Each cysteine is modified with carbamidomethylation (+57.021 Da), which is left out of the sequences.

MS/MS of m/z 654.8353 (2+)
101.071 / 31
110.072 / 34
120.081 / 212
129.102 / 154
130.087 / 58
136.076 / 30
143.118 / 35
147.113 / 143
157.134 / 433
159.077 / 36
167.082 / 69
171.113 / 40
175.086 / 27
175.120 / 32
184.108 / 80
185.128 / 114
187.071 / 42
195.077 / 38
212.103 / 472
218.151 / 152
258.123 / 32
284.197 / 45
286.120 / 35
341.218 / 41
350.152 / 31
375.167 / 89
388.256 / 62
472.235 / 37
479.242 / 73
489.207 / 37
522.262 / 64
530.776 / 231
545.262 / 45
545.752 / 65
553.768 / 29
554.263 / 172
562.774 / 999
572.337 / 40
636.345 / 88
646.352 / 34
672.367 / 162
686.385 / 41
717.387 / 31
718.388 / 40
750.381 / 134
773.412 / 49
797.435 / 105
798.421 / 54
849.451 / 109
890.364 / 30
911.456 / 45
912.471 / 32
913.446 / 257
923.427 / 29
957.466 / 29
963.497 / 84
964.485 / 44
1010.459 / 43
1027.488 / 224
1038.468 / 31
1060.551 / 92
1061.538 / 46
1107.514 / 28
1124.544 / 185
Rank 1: AIPNYNTM(ox)GLAK
Confidence: 0.99
Chemical formula: C57H93N15O18S; Share of listed intensity explained: 71%; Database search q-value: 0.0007; Source protein: Enoyl-[acyl-carrier-protein] reductase [NADH] (C7S16_1227, A0AAW9D396); Species: Burkholderia thailandensis; Stretches of unproven order: A1-I2, T7-M8, G9-L10
Matched peaks: y1-H2O at 129.102; y1-NH3 at 130.087; Y immonium at 136.076; internal GL-CO at 143.118; y1 at 147.113; a2 at 157.134; internal GL at 171.113; internal PN-CO at 184.108; b2 at 185.128; internal PN at 212.103; y2 at 218.151; internal PNY at 375.167; y4 at 388.256; internal PNYN at 489.207; y10-CH4SO^2 at 530.776; y10-H2O^2 at 553.768; y10-NH3^2 at 554.263; y10^2 at 562.774; y6-CH4SO at 572.337; y6 at 636.345; y7-CH4SO at 686.385; y7 at 750.381; y8-CH4SO at 849.451; y8 at 913.446; y9-CH4SO at 963.497; y9-NH3 at 1010.459; y9 at 1027.488; y10-NH3 at 1107.514; y10 at 1124.544

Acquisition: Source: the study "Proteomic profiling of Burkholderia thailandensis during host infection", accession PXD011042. The study's record names Homo sapiens and Burkholderia thailandensis. Experimental condition: extract: total lysate (input); fraction: gel band 9. Digestion: trypsin. Mass spectrometer used: Q Exactive.